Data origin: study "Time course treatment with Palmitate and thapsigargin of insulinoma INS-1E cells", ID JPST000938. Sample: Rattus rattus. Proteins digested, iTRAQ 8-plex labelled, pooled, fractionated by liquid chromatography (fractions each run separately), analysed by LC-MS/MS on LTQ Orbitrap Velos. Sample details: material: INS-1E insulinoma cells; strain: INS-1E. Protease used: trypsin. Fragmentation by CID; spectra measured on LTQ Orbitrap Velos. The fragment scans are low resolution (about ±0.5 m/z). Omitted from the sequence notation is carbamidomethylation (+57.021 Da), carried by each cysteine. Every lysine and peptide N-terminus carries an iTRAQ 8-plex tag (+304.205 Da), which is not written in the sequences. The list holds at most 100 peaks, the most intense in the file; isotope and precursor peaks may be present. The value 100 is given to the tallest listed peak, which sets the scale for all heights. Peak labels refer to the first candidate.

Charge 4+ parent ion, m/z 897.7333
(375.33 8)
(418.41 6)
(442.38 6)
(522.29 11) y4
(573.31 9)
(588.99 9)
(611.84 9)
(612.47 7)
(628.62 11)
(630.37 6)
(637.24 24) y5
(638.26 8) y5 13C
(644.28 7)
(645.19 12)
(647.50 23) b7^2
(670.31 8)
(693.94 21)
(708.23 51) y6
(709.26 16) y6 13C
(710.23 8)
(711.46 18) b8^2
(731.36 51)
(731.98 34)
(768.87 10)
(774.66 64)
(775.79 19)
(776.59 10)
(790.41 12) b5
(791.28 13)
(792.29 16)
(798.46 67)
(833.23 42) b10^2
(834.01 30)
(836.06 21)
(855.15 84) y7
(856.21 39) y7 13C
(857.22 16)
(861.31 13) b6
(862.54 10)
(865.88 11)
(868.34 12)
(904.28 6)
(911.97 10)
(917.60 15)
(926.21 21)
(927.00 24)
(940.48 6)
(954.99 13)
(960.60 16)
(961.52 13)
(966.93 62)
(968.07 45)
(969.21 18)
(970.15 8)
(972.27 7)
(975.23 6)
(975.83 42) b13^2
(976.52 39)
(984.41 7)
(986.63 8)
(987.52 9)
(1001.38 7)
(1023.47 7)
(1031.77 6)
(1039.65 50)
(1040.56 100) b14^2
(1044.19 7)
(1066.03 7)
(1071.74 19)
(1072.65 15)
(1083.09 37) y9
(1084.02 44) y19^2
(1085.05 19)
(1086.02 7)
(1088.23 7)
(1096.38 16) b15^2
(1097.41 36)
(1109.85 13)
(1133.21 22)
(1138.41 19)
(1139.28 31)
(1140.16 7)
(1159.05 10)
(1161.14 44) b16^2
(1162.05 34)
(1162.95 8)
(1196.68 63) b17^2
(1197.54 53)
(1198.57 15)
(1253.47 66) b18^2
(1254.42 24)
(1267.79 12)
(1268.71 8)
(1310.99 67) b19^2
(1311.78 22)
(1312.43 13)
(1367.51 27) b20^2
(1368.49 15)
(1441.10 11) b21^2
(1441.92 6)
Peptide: LTSAIAKQEDVSVQLEALDIM[Oxidation]ADM[Oxidation]LSR - firm
PTMs: oxidation on M21 and oxidation on M24
Chemical formula: C139[13C]14H263N39[15N]2O52S2
Monoisotopic mass: 3586.9048 Da
Explained intensity: 39%
Bond coverage: 16 of 26
Measured neutral mass: 3586.904 Da
Order taken from the database: L1-I5, E9-D10, V11-V13, M24-R27